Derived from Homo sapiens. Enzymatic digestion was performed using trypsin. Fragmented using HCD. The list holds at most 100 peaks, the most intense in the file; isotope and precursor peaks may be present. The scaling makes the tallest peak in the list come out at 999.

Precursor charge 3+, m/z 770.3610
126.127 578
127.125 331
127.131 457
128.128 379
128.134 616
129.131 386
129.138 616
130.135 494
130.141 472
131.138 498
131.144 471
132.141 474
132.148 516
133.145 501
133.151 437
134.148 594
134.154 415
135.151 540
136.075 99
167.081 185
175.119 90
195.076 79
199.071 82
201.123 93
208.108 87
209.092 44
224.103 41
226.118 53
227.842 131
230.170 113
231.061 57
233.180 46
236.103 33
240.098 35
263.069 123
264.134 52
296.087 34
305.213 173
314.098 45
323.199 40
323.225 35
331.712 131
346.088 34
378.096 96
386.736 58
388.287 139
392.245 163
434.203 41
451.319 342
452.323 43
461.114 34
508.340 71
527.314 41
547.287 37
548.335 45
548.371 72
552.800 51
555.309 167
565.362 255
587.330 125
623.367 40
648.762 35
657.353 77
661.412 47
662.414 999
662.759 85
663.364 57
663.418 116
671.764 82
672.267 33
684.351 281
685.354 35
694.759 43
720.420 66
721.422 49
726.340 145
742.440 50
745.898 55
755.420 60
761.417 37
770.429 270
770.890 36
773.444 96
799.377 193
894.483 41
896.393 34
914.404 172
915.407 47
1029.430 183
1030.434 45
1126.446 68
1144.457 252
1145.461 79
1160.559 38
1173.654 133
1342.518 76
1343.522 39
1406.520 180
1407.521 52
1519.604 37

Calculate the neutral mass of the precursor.
Take the m/z, subtract 1.00728, multiply what remains by 3, and you get 2308.061 Da.

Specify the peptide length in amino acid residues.
Number of residues: 14.

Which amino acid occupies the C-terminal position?
Lysine [K].

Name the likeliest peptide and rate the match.
[+304.2071]-SYEDDDDM[+15.9949]DLQPNK[+304.2071], 99%

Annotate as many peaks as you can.
126.13 -> reporter; 127.13 -> reporter; 127.13 -> reporter; 128.13 -> reporter; 128.13 -> reporter; 129.13 -> reporter; 129.14 -> reporter; 130.14 -> reporter; 130.14 -> reporter; 131.14 -> reporter; 131.14 -> reporter; 132.14 -> reporter; 132.15 -> reporter; 133.15 -> reporter; 133.15 -> reporter; 134.15 -> reporter; 134.15 -> reporter; 135.15 -> reporter; 136.08 -> immonium Y; 226.12 -> internal QP; 231.06 -> internal DD; 263.07 -> internal DM[+15.9949]; 305.21 -> cleaved tag; 323.20 -> y_3-17^2; 331.71 -> y_3^2; 346.09 -> internal DDD; 378.10 -> internal DDM[+15.9949]; 392.25 -> b_1; 451.32 -> y_1; 452.32 -> y_1 iso1; 461.11 -> internal DDDD; 527.31 -> a_2; 548.34 -> y_2-17; 555.31 -> b_2; 565.36 -> y_2; 662.41 -> y_3; 663.42 -> y_3 iso1; 684.35 -> b_3; 685.35 -> b_3 iso1; 773.44 -> y_4-17; 799.38 -> b_4; 896.39 -> b_5-18; 914.40 -> b_5; 915.41 -> b_5 iso1; 1029.43 -> b_6; 1030.43 -> b_6 iso1; 1126.45 -> b_7-18; 1144.46 -> b_7; 1145.46 -> b_7 iso1; 1342.52 -> b_9-64; 1343.52 -> b_9-64 iso1; 1406.52 -> b_9; 1407.52 -> b_9 iso1; 1519.60 -> b_10

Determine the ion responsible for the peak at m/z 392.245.
m/z 392.245 = b_1; the first residue (S), charge 1+.

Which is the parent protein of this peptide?
Mini-chromosome maintenance complex-binding protein (MCMBP, Q9BTE3), residues 167 to 180.

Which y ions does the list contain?
y1, y2 and y3.

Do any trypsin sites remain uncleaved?
None were missed.